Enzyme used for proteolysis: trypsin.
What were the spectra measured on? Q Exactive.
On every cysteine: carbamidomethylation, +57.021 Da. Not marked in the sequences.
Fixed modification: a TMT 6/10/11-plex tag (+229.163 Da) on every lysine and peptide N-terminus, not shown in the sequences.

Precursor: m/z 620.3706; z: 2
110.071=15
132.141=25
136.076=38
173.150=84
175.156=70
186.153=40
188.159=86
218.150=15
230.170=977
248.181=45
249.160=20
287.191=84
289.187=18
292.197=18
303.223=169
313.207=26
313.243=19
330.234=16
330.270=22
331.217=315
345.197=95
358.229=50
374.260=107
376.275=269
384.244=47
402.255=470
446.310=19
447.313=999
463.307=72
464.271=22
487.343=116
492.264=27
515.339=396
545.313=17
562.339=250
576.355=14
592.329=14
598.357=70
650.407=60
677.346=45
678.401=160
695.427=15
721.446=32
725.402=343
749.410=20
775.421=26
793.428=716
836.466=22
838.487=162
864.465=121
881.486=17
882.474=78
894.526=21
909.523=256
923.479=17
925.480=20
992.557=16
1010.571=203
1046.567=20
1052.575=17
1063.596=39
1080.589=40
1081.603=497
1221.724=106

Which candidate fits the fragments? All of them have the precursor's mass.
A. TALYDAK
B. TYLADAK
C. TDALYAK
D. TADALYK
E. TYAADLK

Candidate A. The matched b and y ions number 12 for A, 8 for B, 6 for C, 6 for D and 4 for E.

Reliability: very high, 99%
Matched peaks: [(376.275, "y1"), (447.313, "y2"), (562.339, "y3"), (725.402, "y4"), (838.487, "y5"), (909.523, "y6"), (331.217, "b1"), (402.255, "b2"), (515.339, "b3"), (678.401, "b4"), (793.428, "b5"), (864.465, "b6"), (545.313, "y3-NH3"), (384.244, "b2-H2O"), (775.421, "b5-H2O"), (303.223, "a1"), (374.260, "a2"), (487.343, "a3"), (650.407, "a4"), (836.466, "a6"), (136.076, "immonium Y"), (230.170, "cleaved tag")]